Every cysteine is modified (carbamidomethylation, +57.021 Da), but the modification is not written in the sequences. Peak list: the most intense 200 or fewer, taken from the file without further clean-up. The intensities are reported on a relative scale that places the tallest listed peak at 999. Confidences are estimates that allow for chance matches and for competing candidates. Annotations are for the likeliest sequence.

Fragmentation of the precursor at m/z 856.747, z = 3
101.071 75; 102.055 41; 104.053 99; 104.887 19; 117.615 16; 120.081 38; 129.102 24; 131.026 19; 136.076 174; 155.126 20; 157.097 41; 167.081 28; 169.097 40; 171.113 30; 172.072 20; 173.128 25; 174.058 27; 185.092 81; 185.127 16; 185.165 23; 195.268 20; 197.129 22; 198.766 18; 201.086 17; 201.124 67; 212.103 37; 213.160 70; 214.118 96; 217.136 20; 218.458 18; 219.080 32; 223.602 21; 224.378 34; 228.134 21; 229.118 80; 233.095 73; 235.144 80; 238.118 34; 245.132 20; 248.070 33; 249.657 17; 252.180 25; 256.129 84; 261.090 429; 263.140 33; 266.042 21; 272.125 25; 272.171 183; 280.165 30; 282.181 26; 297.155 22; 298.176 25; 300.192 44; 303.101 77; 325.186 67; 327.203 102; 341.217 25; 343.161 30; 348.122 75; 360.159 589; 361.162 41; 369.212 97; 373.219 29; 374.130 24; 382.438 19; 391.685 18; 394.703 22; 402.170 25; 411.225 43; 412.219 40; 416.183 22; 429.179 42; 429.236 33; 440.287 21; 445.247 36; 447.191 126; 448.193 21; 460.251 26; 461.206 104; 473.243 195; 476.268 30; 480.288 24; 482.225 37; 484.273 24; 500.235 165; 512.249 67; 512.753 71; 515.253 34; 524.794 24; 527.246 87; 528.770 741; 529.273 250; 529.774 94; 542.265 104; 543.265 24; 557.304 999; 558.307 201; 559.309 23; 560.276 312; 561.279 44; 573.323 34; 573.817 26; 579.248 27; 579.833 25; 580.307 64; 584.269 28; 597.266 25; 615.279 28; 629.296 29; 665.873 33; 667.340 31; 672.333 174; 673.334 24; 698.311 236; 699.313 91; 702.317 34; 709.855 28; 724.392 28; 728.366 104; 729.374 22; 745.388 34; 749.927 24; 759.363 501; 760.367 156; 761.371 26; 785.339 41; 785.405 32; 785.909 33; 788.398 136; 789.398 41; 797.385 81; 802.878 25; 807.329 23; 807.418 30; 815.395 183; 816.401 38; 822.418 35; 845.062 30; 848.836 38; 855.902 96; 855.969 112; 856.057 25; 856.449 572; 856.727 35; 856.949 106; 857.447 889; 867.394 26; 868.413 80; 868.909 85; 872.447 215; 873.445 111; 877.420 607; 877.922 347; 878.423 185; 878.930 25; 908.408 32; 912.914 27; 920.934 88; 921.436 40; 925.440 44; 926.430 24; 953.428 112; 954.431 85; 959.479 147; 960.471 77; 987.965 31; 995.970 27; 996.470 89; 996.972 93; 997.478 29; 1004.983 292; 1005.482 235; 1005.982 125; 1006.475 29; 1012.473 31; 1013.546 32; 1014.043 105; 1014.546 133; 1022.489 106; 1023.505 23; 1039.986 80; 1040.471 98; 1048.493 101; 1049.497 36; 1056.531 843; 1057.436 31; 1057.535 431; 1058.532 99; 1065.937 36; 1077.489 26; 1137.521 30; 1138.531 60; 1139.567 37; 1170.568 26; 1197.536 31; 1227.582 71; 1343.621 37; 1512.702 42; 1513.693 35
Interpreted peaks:
imm(E) 102.055
imm(M) 104.053
internal SP-CO 157.097
internal SP-H2O 167.081
internal PA 169.097
internal GL 171.113
internal GN 172.072
internal LS-CO 173.128
internal SP 185.092
internal VL-CO 185.165
internal LS 201.124
internal NP 212.103
internal VL 213.160
internal GGL 228.134
internal EV 229.118
a2 233.095
internal SPA-H2O 238.118
internal SPA 256.129
b2 261.090
y2 272.171
internal LSP-H2O 280.165
internal VLS-H2O 282.181
internal LSP 298.176
internal VLS 300.192
internal PGGL 325.186
internal SPAS 343.161
b3 360.159
b3 isotope 361.162
internal LSPA 369.212
y3 373.219
internal SDGN 374.130
internal NPSL 412.219
internal EVLS 429.236
a4 445.247
y4 460.251
b4 473.243
internal PSLSD 500.235
internal PGGLSD 527.246
y10++ 528.770
y10++ isotope 529.273
y10++ 2nd isotope 529.774
b5-H2O 542.265
b5-H2O isotope 543.265
y5 557.304
y5 isotope 558.307
y5 2nd isotope 559.309
b5 560.276
b5 isotope 561.279
y6 672.333
y6 isotope 673.334
b7 728.366
b7 isotope 729.374
y7 759.363
y7 isotope 760.367
y7 2nd isotope 761.371
b8-H2O 797.385
b8 815.395
b8 isotope 816.401
y18-H2O++ 868.413
y18-H2O++ isotope 868.909
y8 872.447
y8 isotope 873.445
y18++ 877.420
y18++ isotope 877.922
y18++ 2nd isotope 878.423
y18++ 3rd isotope 878.930
y19++ 920.934
y19++ isotope 921.436
y9 959.479
y21-H2O++ 995.970
y21-NH3++ 996.470
y21-NH3++ isotope 996.972
y21-NH3++ 2nd isotope 997.478
y21++ 1004.983
y21++ isotope 1005.482
y21++ 2nd isotope 1005.982
y21++ 3rd isotope 1006.475
y22-NH3++ 1039.986
y22++ 1048.493
y10 1056.531
y10 isotope 1057.535
y10 2nd isotope 1058.532
b12 1139.567
y11 1170.568
b16 1512.702
b16 isotope 1513.693
Best candidate: MEVLSPASPGGLSDGNPSLSDPSTPR (firm, 99%)
PTMs: none; Molecular formula: C107H174N30O41S; Explained intensity: 64%; Bond coverage: 17 of 25; From protein: Myb/SANT-like DNA-binding domain-containing protein 2 (MSANTD2, Q6P1R3); Position in protein: 20-45; Neutral mass: 2567.219 Da; Stretches of unproven order: M1-E2, P6-A7, P9-L12, S13-G15, P25-R26

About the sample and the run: The sample was sourced from Homo sapiens. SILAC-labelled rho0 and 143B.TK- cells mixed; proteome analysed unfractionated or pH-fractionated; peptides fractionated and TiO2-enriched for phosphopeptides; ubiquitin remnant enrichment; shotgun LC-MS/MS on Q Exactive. Conditions of this sample: material: cells; strain: 143B.TK- and its rho0 derivative (mixed); method: SILAC labelling, Q Exactive; silac mix: rho0 cells versus parental 143B.TK- cells. Protease used: trypsin. Fragmentation mode: HCD.